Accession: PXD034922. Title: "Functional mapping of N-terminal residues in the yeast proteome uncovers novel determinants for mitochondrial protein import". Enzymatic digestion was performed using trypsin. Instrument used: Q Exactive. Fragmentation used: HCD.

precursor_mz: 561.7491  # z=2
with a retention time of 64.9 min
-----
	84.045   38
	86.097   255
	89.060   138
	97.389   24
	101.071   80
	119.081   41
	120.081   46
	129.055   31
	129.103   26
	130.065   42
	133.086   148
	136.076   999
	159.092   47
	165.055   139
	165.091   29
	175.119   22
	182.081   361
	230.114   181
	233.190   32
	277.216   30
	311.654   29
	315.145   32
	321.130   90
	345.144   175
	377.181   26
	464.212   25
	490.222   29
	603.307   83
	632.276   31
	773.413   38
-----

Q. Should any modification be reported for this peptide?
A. Modifications to report: none.

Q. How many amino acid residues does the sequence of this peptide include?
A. 8 residues in total.

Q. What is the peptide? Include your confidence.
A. TQFSWQYY
Assignment confidence: 99%

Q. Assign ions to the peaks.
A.
immonium Q-NH3: 84.05
immonium Q: 101.07
immonium F: 120.08
immonium Y: 136.08
immonium W: 159.09
y1: 182.08
b2: 230.11
int WQ: 315.15
y2: 345.14
b3: 377.18
b4: 464.21
b5-H2O: 632.28

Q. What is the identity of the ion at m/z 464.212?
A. At m/z 464.212 the ion is b4, which denotes the first 4 residues (TQFS), charge 1+.

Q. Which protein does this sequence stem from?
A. Small ribosomal subunit protein eS10A (RPS10A, Q08745), residues 57 to 64 (shared; other genes: 1).

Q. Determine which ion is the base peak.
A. The peak at m/z 136.076 comes from immonium Y, that is, the immonium ion of tyrosine.